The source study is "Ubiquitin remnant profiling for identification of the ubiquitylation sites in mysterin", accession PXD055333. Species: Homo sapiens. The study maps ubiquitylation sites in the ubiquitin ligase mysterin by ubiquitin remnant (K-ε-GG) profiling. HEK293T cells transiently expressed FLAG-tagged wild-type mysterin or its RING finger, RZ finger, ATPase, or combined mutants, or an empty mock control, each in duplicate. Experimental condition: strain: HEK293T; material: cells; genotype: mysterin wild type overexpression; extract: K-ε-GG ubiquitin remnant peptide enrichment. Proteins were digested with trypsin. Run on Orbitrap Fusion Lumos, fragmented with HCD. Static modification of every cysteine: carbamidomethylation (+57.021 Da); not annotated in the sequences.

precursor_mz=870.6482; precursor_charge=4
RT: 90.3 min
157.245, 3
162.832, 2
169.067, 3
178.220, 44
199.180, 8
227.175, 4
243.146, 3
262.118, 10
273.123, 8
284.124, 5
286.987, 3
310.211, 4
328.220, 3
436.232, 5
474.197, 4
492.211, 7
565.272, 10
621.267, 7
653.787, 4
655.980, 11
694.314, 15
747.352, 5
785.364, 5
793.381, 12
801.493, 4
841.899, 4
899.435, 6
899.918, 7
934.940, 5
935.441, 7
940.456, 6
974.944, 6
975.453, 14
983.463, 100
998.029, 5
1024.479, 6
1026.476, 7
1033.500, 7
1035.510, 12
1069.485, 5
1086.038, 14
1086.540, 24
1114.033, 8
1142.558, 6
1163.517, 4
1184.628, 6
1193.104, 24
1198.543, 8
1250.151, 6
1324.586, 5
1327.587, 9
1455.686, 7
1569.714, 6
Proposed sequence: (ac)-TFNSFEGSK(gg)TCVPADINKEEEFVEEFNR (0.99)
Modified residues: acetylation on the N-terminus and a diglycine remnant of ubiquitin on K9; Precursor error: +0.4 ppm; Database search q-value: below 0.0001; Protein match: E3 ubiquitin-protein ligase XIAP (XIAP, P98170); Position in protein: 2-29; Order not shown by the fragments: T1-S4, F5-K9, T10-V12, F26-R28
Explained peaks: 243.15 [internal NK], 262.12 [internal FN], 273.12 [b2-H2O], 284.12 [internal PAD], 436.23 [y3], 474.20 [b4-H2O], 492.21 [b4], 565.27 [y4], 621.27 [b5-H2O], 655.98 [y16+++], 694.31 [y5], 785.36 [y12++], 793.38 [y6], 841.90 [y13++], 899.44 [y14++], 934.94 [y15++], 935.44 [y15++ iso1], 940.46 [y7], 974.94 [y16-NH3++], 975.45 [y16-NH3++ iso1], 983.46 [y16++], 1024.48 [y17-NH3++], 1069.49 [y8], 1163.52 [y19++], 1198.54 [y9], 1327.59 [y10], 1455.69 [y11], 1569.71 [y12]